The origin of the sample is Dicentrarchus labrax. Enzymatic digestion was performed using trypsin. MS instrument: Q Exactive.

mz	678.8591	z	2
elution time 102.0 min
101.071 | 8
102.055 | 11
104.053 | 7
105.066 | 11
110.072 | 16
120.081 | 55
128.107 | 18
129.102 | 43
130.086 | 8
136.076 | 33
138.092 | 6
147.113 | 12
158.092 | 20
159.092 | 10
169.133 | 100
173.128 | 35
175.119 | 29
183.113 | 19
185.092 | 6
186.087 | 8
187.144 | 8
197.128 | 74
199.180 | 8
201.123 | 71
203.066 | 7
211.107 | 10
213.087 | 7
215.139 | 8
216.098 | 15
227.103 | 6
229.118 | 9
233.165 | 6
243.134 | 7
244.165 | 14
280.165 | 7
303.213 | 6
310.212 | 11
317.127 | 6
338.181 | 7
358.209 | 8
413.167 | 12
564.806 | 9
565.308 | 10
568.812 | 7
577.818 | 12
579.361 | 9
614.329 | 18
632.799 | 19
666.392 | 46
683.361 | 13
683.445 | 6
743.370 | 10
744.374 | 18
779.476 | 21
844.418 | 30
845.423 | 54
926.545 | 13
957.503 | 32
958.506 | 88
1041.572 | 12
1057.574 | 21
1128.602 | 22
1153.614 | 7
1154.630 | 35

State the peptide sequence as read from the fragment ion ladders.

The 2+ precursor at m/z 678.8591 corresponds to a neutral mass of 1355.704 Da.

y ions, from the C-terminus, starting at water plus a proton (19.018):
y1 175.119: +156.101 = R
y2 303.213: +128.094 = K
y4 579.361: +276.148 = tentatively L/I + Y, order unknown
y5 666.392: +87.031 = S
y6 779.476: +113.084 = L/I
y7 926.545: +147.069 = F
y8 1041.572: +115.027 = D
y9 1128.602: +87.030 = S
Remaining mass between the last y ion and MH+: 228.11 = tentatively D + L/I, or E + V, or M + P, order unknown

What the steps support is {228.11}SDFLS{276.148}KR; they leave the rest open. Any L could be I.

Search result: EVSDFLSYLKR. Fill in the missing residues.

- EV: calculated 228.111, observed 228.11
- YL: calculated 276.147, observed 276.148
The peptide's calculated mass is 1355.709 Da.

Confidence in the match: very strong
What each peak is:
102.055	a(1)
120.081	immonium F
136.076	immonium Y
158.092	y(1)-NH3
175.119	y(1)
201.123	a(2)
211.107	b(2)-H2O
229.118	b(2)
303.213	y(2)
413.167	b(4)-H2O
564.806	y(9)++
565.308	y(9)++ M+1
579.361	y(4)
666.392	y(5)
779.476	y(6)
926.545	y(7)
1041.572	y(8)
1128.602	y(9)